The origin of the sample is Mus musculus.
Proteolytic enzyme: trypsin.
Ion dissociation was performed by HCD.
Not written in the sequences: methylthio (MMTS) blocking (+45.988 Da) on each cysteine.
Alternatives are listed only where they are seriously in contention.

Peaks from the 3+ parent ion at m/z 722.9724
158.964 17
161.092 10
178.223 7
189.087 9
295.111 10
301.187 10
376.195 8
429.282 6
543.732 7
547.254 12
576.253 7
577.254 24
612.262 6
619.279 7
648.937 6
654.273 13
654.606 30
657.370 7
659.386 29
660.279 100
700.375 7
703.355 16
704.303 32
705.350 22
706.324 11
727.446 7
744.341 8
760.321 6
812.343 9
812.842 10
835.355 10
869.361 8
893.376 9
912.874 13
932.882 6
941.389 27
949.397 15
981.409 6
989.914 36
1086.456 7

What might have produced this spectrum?
STPGSNSEPSHHNSEGADNSR
Estimated probability: 99%

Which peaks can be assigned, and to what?
161.092 (a2), 189.087 (b2), 376.195 (y3), 543.732 (y10²⁺), 612.262 (y11²⁺), 619.279 (y6), 660.279 (y19³⁺), 704.303 (y13²⁺), 812.343 (y15²⁺), 812.842 (y15²⁺ isotope), 835.355 (y8), 869.361 (y16²⁺), 912.874 (y17²⁺), 932.882 (y18-NH3²⁺), 941.389 (y18²⁺), 949.397 (y9), 981.409 (y19-NH3²⁺), 989.914 (y19²⁺), 1086.456 (y10)